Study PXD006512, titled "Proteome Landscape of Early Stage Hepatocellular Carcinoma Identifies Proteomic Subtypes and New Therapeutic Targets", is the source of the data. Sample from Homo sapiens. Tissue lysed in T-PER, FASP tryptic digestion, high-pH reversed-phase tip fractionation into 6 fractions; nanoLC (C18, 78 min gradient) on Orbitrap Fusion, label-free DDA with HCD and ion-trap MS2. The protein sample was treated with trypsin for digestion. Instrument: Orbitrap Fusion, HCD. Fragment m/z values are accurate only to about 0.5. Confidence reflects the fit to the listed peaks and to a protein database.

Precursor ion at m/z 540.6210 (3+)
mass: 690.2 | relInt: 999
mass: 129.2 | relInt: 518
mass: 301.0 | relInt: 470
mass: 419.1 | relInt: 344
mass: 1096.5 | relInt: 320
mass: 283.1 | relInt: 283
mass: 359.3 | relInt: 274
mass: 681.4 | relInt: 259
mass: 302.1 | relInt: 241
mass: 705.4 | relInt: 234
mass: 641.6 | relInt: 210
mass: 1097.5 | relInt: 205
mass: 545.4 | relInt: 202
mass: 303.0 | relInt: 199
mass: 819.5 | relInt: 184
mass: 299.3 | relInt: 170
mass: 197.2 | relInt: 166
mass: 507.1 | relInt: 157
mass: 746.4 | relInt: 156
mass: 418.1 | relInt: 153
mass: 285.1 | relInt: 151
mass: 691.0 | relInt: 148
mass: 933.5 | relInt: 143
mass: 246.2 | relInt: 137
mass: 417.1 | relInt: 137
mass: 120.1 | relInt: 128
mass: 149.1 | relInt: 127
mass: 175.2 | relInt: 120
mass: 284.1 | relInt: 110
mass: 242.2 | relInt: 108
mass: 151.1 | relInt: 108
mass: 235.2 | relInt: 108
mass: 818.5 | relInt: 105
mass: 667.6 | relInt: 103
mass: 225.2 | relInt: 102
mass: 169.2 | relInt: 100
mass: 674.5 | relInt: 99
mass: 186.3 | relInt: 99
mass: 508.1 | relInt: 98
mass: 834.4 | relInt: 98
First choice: KLPK(+57.02)YNNC(+57.02)WLAR
Confidence: 90%
Calculated monoisotopic mass: 1618.8402 Da; Mass error: +0.6 ppm; From protein: Phosphoenolpyruvate carboxykinase [GTP], mitochondrial (PCK2, Q16822); Location: 85-96; Neutral mass: 1618.841 Da
Peaks accounted for: y10++ 690.2; y8+ 1096.5; y3+ 359.3; y5+ 705.4; y9++ 641.6; y8+ M+1 1097.5; y4+ 545.4; y6+ 819.5; y11++ 746.4; y7+ 933.5; y2+ 246.2; y1+ 175.2; b2+ 242.2; b2-NH3+ 225.2